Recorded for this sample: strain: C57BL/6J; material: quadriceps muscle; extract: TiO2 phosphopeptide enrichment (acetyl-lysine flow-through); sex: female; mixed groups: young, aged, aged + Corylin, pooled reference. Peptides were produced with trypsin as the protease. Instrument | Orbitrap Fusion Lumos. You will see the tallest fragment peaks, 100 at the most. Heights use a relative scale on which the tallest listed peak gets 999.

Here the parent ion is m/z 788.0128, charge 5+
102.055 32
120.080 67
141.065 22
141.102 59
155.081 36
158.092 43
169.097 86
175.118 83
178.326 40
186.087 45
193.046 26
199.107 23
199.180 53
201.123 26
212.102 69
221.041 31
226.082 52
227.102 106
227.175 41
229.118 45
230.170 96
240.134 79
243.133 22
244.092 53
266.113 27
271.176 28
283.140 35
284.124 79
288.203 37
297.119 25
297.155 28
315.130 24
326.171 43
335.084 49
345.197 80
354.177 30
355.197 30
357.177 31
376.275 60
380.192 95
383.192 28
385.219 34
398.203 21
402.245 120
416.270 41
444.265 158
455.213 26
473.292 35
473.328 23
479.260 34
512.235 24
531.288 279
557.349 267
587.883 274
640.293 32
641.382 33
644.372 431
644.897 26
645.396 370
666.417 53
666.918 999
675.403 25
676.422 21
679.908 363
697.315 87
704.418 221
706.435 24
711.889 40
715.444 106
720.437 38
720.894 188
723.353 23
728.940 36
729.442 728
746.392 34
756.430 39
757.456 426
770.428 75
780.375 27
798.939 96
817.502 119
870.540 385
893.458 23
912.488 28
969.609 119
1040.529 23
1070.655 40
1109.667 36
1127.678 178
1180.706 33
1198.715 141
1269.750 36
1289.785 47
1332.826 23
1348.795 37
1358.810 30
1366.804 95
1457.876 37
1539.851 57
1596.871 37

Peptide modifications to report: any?
Yes, the peptide has a TMT 6/10/11-plex tag on the N-terminus, a TMT 6/10/11-plex tag on K6, trioxidation on C8 and methylthio (MMTS) blocking on C17.

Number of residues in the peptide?
It has 32 residues.

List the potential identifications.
{"[+229.1629]-DVLFLK[+229.1629]DC[+47.9847]VGPEVENAC[+45.9877]ANPAAGTVILLENLR": "90%"}

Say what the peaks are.
imm(E) = 102.055, imm(F) = 120.080, int PA-CO = 141.102, int GP = 155.081, y1-NH3 = 158.092, int PA = 169.097, y1 = 175.118, int NA = 186.087, int AC[+45.9877]-CO = 193.046, int PE-CO = 199.107, int IL-CO = 199.180, int TV = 201.123, int NP = 212.102, int AC[+45.9877] = 221.041, int EN-H2O = 226.082, int PE = 227.102, int IL = 227.175, int EV = 229.118, whole tag = 230.170, int PAA = 240.134, int LE = 243.133, int EN = 244.092, int GPE-H2O = 266.113, y2-NH3 = 271.176, int ANP = 283.140, int GPE = 284.124, y2 = 288.203, int ENA-H2O = 297.119, int PAAG = 297.155, int ENA = 315.130, int PEV = 326.171, int NAC[+45.9877] = 335.084, b1 = 345.197, int ANPA = 354.177, int LEN = 357.177, int VGPE = 383.192, y3-NH3 = 385.219, int PAAGT = 398.203, y3 = 402.245, a2 = 416.270, b2 = 444.265, int PEVE = 455.213, int K[+229.1629]D = 473.292, y4 = 531.288, b3 = 557.349, b6 2+ = 587.883, int PEVENA = 640.293, y5 = 644.372, b7 2+ = 645.396, a4 = 676.422, b4 = 704.418, b8-H2O 2+ = 711.889, b8 2+ = 720.894, int K[+229.1629]DC[+47.9847]V = 723.353, y6 = 757.456, b9 2+ = 770.428, b10 2+ = 798.939, b5 = 817.502, y7 = 870.540, y8 = 969.609, y9 = 1070.655, y10-H2O = 1109.667, y10 = 1127.678, y11-H2O = 1180.706, y11 = 1198.715, y12 = 1269.750, b7 = 1289.785, y13-H2O = 1348.795, y13 = 1366.804, b9 = 1539.851, b10 = 1596.871

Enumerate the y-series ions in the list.
y1, y2, y3, y4, y5, y6, y7, y8, y9, y10, y11, y12 and y13.

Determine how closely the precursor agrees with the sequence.
Computed m/z 788.0122, giving +0.7 ppm error.